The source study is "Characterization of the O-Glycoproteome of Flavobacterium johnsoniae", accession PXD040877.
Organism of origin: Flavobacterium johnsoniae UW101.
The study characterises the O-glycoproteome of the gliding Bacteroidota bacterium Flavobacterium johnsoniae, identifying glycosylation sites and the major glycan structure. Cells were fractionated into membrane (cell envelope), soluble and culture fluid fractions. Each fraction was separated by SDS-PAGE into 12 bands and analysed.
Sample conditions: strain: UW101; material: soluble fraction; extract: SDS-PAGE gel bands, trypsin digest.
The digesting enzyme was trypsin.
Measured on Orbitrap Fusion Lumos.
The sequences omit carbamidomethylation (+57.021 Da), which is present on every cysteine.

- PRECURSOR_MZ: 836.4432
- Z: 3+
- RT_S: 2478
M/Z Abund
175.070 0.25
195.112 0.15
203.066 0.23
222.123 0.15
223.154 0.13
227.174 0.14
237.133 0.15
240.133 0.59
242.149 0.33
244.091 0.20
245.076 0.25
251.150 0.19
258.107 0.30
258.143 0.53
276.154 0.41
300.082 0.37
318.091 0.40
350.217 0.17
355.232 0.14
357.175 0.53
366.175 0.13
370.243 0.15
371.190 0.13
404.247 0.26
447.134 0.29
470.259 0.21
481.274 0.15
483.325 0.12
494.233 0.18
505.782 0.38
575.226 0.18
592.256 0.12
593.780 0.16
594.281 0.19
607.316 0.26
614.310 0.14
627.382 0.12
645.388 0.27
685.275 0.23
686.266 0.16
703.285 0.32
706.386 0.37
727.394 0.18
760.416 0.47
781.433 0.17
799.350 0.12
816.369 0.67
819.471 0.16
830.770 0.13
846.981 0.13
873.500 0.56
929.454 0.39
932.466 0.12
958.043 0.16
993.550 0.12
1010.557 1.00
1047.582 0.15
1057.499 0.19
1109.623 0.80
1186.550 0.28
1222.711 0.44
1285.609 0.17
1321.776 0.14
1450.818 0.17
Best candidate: DSDEKQLLQEVLVHLDQLKEK
Assignment confidence: confident, 99%
Alternative assignments: -
Modified residues: none; Calculated monoisotopic mass: 2506.3279 Da; Share of listed intensity explained: 81%; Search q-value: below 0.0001; Precursor neutral mass: 2506.308 Da
Fragment annotation:
* 276.154 = y2+ +EK
* 404.247 = y3+ +K
* 645.388 = y5+ +QL
* 760.416 = y6+ +D
* 873.500 = y7+ +L
* 1010.557 = y8+ +H
* 505.782 = y8++
* 1109.623 = y9+ +V
* 1222.711 = y10+ +L
* 1321.776 = y11+ +V
* 1450.818 = y12+ +E
* 203.066 = b2+ +DS
* 318.091 = b3+ +D
* 447.134 = b4+ +E
* 575.226 = b5+ +K
* 703.285 = b6+ +Q
* 816.369 = b7+ +L
* 929.454 = b8+ +L
* 1186.550 = b10+ +QE
* 593.780 = b10++
* 1285.609 = b11+ +V
* 258.143 = y2-H2O+
* 627.382 = y5-H2O+
* 781.433 = y13-NH3++
* 958.043 = y16-H2O++
* 300.082 = b3-H2O+
* 685.275 = b6-H2O+
* 799.350 = b7-NH3+
* 175.070 = a2+
* 830.770 = p-NH3+++
* 223.154 = internal HL-CO
* 227.174 = internal LL
* 237.133 = internal VH
* 242.149 = internal QL
* 244.091 = internal DQ
* 245.076 = internal DE
* 251.150 = internal HL
* 258.107 = internal QE
* 350.217 = internal LVH
* 355.232 = internal QLL
* 357.175 = internal QEV
* 366.175 = internal HLD
* 370.243 = internal KQL
* 371.190 = internal LQE
* 470.259 = internal LQEV
* 483.325 = internal KQLL
* 494.233 = internal HLDQ
* 594.281 = b10++ M+1